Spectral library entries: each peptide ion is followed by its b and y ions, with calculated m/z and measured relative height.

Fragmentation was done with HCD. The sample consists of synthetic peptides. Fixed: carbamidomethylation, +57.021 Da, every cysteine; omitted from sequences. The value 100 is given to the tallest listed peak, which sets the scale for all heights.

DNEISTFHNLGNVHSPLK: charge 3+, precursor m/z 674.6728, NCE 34
147.113	22	y1
230.077	100	b2
260.197	8	y2
291.174	3	y5++
357.250	51	y3
359.120	46	b3
444.282	30	y4
539.804	3	y10++
581.341	14	y5
608.333	24	y11++
681.867	8	y12++
732.391	5	y13++
775.907	35	y14++
794.452	3	y7
832.449	14	y15++
851.473	24	y8
896.971	3	y16++
944.411	8	b8
964.557	16	y9
1078.600	30	y10
1215.659	11	y11

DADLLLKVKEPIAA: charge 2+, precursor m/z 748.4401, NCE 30
161.092	12	y2
187.071	21	b2
274.176	2	y3
302.098	100	b3
371.229	36	y4
415.182	73	b4
500.271	19	y5
528.266	51	b5
541.353	6	y10++
563.329	7	b10++
597.895	14	y11++
611.856	16	b11++
628.366	15	y6
641.350	21	b6
655.408	7	y12++
668.398	14	b12++
690.927	5	y13++
703.916	16	b13++
727.435	20	y7
855.530	31	y8
868.514	20	b8
968.614	33	y9
996.609	5	b9
1081.698	15	y10
1125.651	22	b10
1335.788	3	b12

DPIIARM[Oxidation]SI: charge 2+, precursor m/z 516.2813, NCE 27
132.102	4	y1
213.087	31	b2
219.134	4	y2
326.171	53	b3
353.699	2	y6++
366.169	2	y3
407.218	2	b7++
410.241	3	y7++
439.255	12	b4
450.734	3	b8++
458.768	19	y8++
510.292	3	b5
522.270	11	y4
593.308	81	y5
666.393	3	b6
706.392	100	y6
813.429	3	b7
819.476	32	y7
900.461	4	b8

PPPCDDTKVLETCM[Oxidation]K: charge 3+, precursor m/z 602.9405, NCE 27
147.113	12	y1
195.113	15	b2
294.148	6	y2
454.179	6	y3
456.200	20	b8++
505.734	37	b9++
512.762	5	y8++
555.227	26	y4
562.276	22	b10++
563.286	100	y9++
620.799	6	y10++
682.250	63	b6
684.269	43	y5
758.328	5	y12++
797.353	63	y6
806.854	95	y13++
855.381	66	y14++
896.422	38	y7
911.393	25	b8

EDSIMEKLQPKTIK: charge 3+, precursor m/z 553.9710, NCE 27
147.113	11	y1
245.077	11	b2
260.197	3	y2
293.700	4	y5++
332.109	6	b3
361.245	3	y3
414.271	2	y7++
445.193	1	b4
478.319	14	y8++
542.840	24	y9++
586.392	31	y5
608.360	100	y10++
664.902	15	y11++
700.858	2	b12++
708.418	45	y12++
714.451	4	y6
757.400	4	b13++
765.932	11	y13++
827.535	5	y7
946.455	1	b8
955.630	2	y8

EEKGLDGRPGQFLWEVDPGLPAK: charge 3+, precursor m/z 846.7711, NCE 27
147.113	9	y1
259.092	5	b2
315.203	45	y3
582.361	100	y6
672.320	9	b6
697.388	9	y7
714.367	9	b13++
796.456	5	y8
871.928	9	b15++
921.463	5	b16++
925.499	18	y9
933.997	23	y17++
978.976	64	b17++
991.510	18	y18++
1048.052	9	y19++
1056.013	5	b19++
1076.563	32	y20++
1111.578	14	y10
1140.610	5	y21++

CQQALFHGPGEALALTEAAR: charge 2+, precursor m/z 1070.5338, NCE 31
175.119	7	y1
289.096	11	b2
317.193	8	y3
417.155	15	b3
488.192	25	b4
547.283	3	y5
601.276	15	b5
660.367	2	y6
696.865	19	y14++
731.405	7	y7
748.345	12	b6
770.399	7	y15++
826.941	7	y16++
844.489	2	y8
862.460	9	y17++
885.404	21	b7
915.526	9	y9
926.489	4	y18++
942.425	14	b8
1044.568	2	y10
1198.643	45	y12
1225.542	3	b11
1255.664	100	y13
1392.723	50	y14
1409.663	3	b13
1539.791	27	y15
1652.875	7	y16

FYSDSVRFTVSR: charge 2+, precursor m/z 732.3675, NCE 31
175.119	31	y1
262.151	6	y2
311.139	15	b2
361.219	3	y3
383.222	2	y6++
398.171	4	b3
432.756	4	y7++
462.267	6	y4
476.272	100	y8++
513.198	2	b4
533.786	5	y9++
577.302	7	y10++
600.230	1	b5
609.336	13	y5
658.833	7	y11++
855.400	5	b7
1103.516	4	b9
1153.596	2	y10
1202.584	6	b10
1289.616	8	b11

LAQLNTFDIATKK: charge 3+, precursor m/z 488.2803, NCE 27
147.113	4	y1
185.128	32	b2
275.208	5	y2
280.692	5	y5++
313.187	15	b3
338.205	3	y6++
376.255	8	y3
411.740	4	y7++
426.271	3	b4
447.293	20	y4
462.263	5	y8++
519.285	14	y9++
540.314	3	b5
560.377	16	y5
575.827	37	y10++
639.856	54	y11++
641.362	8	b6
658.864	2	b12++
675.375	100	y12++
822.472	12	y7
903.457	3	b8
923.520	9	y8
1037.563	14	y9
1150.647	7	y10

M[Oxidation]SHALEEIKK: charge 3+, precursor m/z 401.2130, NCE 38
147.113	74	y1
194.650	18	y3++
222.089	1	b4++
275.208	100	y2
343.152	2	b6++
372.134	31	b3
380.234	3	y6++
388.292	35	y3
415.753	2	y7++
443.171	25	b4
484.282	6	y8++
517.334	25	y4
528.263	6	b9++
556.255	11	b5
646.377	26	y5
685.297	6	b6
759.461	8	y6
814.340	2	b7
830.498	11	y7

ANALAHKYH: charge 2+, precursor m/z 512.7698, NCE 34
156.077	100	y1
186.087	68	b2
257.124	53	b3
292.651	7	y4++
319.140	23	y2
328.169	10	y5++
370.208	6	b4
384.711	9	y6++
420.230	12	y7++
441.246	2	b5
447.235	23	y3
477.251	7	y8++
578.305	4	b6
584.294	19	y4
655.331	29	y5
706.399	4	b7
768.415	10	y6
839.452	9	y7
869.463	4	b8

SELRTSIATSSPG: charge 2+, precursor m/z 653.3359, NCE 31
173.092	100	y2
217.082	2	b2
260.124	12	y3
394.219	1	b7++
429.738	4	b8++
480.261	3	b9++
486.267	1	b4
674.347	2	b6
787.431	8	b7
858.468	10	b8
959.516	8	b9
1046.548	7	b10
1089.590	1	y11
1133.580	43	b11

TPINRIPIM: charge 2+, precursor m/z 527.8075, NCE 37
150.058	30	y1
199.108	23	b2
263.142	8	y2
291.672	21	b5++
312.192	6	b3
348.214	23	b6++
360.195	31	y3
396.740	18	b7++
453.282	4	b8++
473.279	3	y4
477.284	22	y8++
582.336	47	b5
629.380	11	y5
695.420	40	b6
743.423	100	y6
856.507	98	y7
905.557	6	b8
953.560	26	y8

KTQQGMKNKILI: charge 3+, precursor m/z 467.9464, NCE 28
132.102	52	y1
245.186	74	y2
358.208	7	b3
364.755	4	y6++
458.737	7	b8++
486.267	4	b4
522.785	56	b9++
543.289	15	b5
579.327	100	b10++
586.845	7	y10++
600.408	15	y5
635.869	63	b11++
637.368	70	y11++
674.329	15	b6
728.503	15	y6
802.424	11	b7
916.467	4	b8